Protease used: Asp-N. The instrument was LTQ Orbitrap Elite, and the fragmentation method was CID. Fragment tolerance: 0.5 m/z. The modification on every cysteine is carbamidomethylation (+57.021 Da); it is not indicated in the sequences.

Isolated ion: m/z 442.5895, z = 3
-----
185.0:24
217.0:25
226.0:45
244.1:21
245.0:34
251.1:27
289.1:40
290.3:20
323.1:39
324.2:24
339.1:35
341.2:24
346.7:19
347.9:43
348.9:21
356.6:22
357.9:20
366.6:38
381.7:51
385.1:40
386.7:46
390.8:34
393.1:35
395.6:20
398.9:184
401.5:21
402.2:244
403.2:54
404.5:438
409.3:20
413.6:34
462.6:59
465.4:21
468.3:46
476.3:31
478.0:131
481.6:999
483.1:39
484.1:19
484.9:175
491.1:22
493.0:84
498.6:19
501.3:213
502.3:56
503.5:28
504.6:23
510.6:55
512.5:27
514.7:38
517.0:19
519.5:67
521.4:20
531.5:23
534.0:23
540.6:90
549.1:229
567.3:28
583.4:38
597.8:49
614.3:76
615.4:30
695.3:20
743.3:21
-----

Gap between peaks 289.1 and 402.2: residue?
Gap 113.1: leucine or isoleucine (L/I), residue mass 113.1.

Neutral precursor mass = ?
1324.747 Da, i.e. (m/z − 1.00728) × 3.

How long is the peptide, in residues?
Number of residues: 11.

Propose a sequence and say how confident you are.
DNKPKEIVLRN
Reliability: 99%

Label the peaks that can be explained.
mz,ion
289.1,y2+
402.2,y3+
501.3,y4+
614.3,y5+
743.3,y6+
484.9,y8++
549.1,y9++
404.5,y10+++
583.4,b5+
403.2,y3+ isotope
502.3,y4+ isotope
615.4,y5+ isotope

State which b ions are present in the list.
b5.

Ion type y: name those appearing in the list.
y2, y3, y4, y5, y6, y8, y9 and y10.

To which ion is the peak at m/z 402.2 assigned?
mz=402.2; ion=y3+; description=the last 3 residues (LRN), charge 1+

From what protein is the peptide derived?
Endoplasmic reticulum transmembrane helix translocase (cta4, O14072), residues 1201 to 1211.